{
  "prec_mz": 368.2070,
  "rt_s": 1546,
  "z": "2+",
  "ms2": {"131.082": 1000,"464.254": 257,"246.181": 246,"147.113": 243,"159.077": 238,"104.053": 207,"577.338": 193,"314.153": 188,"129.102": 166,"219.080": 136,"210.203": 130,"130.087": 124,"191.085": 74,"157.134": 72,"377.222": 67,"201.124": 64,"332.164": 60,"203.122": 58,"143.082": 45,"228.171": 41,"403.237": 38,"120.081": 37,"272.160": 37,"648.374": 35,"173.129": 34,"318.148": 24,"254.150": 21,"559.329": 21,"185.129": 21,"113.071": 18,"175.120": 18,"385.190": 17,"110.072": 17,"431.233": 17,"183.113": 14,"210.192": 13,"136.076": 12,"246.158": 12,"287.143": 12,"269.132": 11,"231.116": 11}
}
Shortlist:
1. SALSMVK (prob. 0.99)
Chemical formula: C31H58N8O10S | Monoisotopic mass: 734.3997 Da | Error: -0.3 ppm | Explained intensity: 91% | Cleavages seen: 6 of 6
Peaks accounted for: 104.053 = Imm-M | 129.102 = y1-H2O | 130.087 = y1-NH3 | 131.082 = a2 | 147.113 = y1 | 157.134 = int AL-CO | 159.077 = b2 | 173.129 = int LS-CO | 183.113 = int LS-H2O | 185.129 = int AL | 191.085 = int SM-CO | 201.124 = int LS | 203.122 = int MV-CO | 219.080 = int SM | 228.171 = y2-H2O | 231.116 = int MV | 246.181 = y2 | 254.150 = b3-H2O | 272.160 = b3 | 314.153 = int LSM-H2O | 318.148 = int SMV | 332.164 = int LSM | 377.222 = y3 | 431.233 = int LSMV | 464.254 = y4 | 559.329 = y5-H2O | 577.338 = y5 | 648.374 = y6

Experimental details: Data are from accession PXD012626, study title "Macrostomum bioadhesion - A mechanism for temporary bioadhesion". The sample originates from Macrostomum lignano. Experimental condition: strain: DV1. Enzymatic digestion was performed using trypsin. MS instrument: Q Exactive | fragmentation: HCD.